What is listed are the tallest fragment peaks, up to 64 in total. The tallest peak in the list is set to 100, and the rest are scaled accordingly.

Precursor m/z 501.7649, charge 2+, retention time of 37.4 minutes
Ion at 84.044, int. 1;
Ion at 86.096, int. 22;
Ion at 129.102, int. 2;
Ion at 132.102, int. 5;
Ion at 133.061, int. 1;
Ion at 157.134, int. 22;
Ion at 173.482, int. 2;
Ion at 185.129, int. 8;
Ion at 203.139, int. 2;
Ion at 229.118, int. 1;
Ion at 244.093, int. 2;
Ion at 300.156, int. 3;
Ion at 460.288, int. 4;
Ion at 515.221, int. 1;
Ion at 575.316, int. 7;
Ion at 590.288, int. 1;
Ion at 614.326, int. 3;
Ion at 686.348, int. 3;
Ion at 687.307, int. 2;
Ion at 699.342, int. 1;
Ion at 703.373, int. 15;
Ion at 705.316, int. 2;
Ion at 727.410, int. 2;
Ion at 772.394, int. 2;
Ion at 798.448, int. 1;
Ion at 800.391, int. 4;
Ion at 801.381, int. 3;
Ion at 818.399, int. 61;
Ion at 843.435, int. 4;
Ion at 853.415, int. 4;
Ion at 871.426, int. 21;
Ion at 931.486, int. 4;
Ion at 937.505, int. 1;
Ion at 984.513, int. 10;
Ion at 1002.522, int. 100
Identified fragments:
132.10,y1 +L
203.14,y2 +A
460.29,y4 +RT
575.32,y5 +D
703.37,y6 +Q
818.40,y7 +D
931.49,y8 +L
185.13,b2 +AL
300.16,b3 +D
699.34,b6 +QDR
800.39,b7 +T
871.43,b8 +A
686.35,y6-NH3
801.38,y7-NH3
853.42,b8-H2O
157.13,a2
772.39,a7
843.44,a8
1002.52,precursor
229.12,internal LD
244.09,internal DQ
515.22,internal DQDR
84.04,immonium Q-NH3
86.10,immonium L/I
Best hit: ALDQDRTAL, secure
Modified residues: none
Elemental formula: C41H71N13O16
Calculated monoisotopic mass: 1001.5142 Da
Precursor error: +1.1 ppm
Bonds covered: 8 of 8
Order not shown by the fragments: none

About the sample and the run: The material is from Homo sapiens. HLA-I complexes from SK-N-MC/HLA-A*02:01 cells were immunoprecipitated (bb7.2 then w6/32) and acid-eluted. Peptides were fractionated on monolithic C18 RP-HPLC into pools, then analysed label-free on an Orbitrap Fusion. Experimental condition: run type: fraction series; strain: SK-N-MC expressing HLA-A*02:01; material: cells; health: Ewing sarcoma; treatment: untreated; extract: HLA class I peptides (bb7.2 immunoprecipitation); fraction: 3. Note that the peptides were measured with no protease digestion. Data acquired on Orbitrap Fusion.